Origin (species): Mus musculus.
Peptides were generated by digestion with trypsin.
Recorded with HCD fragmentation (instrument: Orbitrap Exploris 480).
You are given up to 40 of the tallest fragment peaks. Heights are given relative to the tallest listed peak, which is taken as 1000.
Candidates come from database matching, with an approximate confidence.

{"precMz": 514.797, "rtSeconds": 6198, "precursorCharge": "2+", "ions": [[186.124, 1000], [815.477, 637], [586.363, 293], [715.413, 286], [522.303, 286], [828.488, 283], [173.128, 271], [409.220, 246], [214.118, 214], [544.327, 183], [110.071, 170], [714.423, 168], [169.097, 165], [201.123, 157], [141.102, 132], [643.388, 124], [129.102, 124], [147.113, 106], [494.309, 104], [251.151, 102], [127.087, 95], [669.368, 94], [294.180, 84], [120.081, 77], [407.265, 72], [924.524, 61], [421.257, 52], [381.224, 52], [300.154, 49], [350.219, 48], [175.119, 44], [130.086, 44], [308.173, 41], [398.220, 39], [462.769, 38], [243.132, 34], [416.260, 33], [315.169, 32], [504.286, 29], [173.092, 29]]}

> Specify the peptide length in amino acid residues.
Number of residues: 9.

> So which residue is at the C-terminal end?
It is lysine (K).

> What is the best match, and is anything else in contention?
NVTAVHLFK - 99%

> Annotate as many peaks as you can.
a2 (186.124) | y7 (815.477) | int VT-CO (173.128) | int TAVH (409.220) | b2 (214.118) | y4 (544.327) | immonium H (110.071) | y6 (714.423) | int VT (201.123) | y5 (643.388) | y1-H2O (129.102) | y1 (147.113) | int HL (251.151) | y2 (294.180) | immonium F (120.081) | y3 (407.265) | int AVHL (421.257) | int VHL (350.219) | y1-NH3 (130.086) | int AVH (308.173) | int HLF (398.220) | b3 (315.169) | int TA (173.092)

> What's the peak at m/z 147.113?
m/z 147.113, ion y1, the last residue (K), charge 1+.

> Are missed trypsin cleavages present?
No.